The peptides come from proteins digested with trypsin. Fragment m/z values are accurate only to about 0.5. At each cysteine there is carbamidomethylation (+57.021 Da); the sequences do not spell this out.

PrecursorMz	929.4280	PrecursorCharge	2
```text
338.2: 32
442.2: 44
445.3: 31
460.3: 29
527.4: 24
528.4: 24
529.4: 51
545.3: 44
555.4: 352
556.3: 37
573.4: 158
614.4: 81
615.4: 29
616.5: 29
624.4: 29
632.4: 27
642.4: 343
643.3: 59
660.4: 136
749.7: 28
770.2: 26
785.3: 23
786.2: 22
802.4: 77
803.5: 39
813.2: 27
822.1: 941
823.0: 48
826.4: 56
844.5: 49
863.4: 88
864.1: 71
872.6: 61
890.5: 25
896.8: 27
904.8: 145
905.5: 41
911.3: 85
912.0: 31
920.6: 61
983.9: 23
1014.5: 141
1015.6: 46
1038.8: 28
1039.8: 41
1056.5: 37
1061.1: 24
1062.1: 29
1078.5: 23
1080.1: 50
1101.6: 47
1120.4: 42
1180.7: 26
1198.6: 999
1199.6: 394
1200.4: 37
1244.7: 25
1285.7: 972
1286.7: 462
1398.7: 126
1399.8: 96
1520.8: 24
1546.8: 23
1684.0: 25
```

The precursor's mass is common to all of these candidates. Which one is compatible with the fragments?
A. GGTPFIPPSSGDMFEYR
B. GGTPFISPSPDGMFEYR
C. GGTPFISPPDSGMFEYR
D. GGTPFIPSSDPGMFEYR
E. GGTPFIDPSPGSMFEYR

B, GGTPFISPSPDGMFEYR. Totals of matched b and y ions: 12 for A, 19 for B, 17 for C, 17 for D and 13 for E.

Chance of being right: 99%
Peak identities:
1198.6 → y10
1285.7 → y11
822.1 → y14++
1286.7 → y11 isotope
1199.6 → y10 isotope
555.4 → b6-H2O
642.4 → b7-H2O
573.4 → b6
1014.5 → y8
660.4 → b7
1398.7 → y12
1399.8 → y12 isotope
863.4 → y15-H2O++
614.4 → y4
802.4 → y6
872.6 → y15++
920.6 → precursor-H2O++
826.4 → b9-H2O
844.5 → b9
1101.6 → y9
1015.6 → y8 isotope
442.2 → b5-H2O
545.3 → a6
803.5 → y6 isotope
1056.5 → b11
338.2 → y2
460.3 → b5
615.4 → y4 isotope
632.4 → a7
1180.7 → y10-H2O
1244.7 → b13
1684.0 → b16
1520.8 → b15
785.3 → y6-NH3